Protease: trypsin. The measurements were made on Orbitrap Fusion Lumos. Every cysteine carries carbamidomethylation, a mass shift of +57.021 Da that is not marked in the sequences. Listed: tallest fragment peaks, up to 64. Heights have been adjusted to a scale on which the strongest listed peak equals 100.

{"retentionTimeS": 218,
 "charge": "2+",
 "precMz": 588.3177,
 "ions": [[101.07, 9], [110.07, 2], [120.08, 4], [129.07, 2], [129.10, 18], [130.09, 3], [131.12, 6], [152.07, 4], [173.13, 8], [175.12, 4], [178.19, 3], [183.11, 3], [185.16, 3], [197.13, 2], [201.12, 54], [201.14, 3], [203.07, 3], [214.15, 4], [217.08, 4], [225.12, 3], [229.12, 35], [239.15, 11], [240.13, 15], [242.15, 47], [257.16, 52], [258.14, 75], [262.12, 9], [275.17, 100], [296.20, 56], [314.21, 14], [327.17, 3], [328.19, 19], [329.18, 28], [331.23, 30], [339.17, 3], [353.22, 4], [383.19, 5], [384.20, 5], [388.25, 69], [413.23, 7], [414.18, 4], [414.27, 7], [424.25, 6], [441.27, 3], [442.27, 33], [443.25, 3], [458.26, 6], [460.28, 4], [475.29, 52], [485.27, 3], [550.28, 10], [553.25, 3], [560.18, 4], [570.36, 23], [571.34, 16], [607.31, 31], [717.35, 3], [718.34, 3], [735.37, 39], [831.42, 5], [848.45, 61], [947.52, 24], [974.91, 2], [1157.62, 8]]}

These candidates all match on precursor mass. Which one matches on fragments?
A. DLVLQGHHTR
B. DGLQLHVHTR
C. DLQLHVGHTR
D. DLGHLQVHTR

A, peptide DLVLQGHHTR. b and y ions with a match: 10 for A, 2 for B, 4 for C and 4 for D.

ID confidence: secure
Assignments:
  101.07 immonium Q
  110.07 immonium H
  175.12 y1
  201.12 a2
  229.12 b2
  328.19 b3
  413.23 y3
  441.27 b4
  550.28 y4
  607.31 y5
  717.35 y6-18
  718.34 y6-17
  735.37 y6
  831.42 y7-17
  848.45 y7
  947.52 y8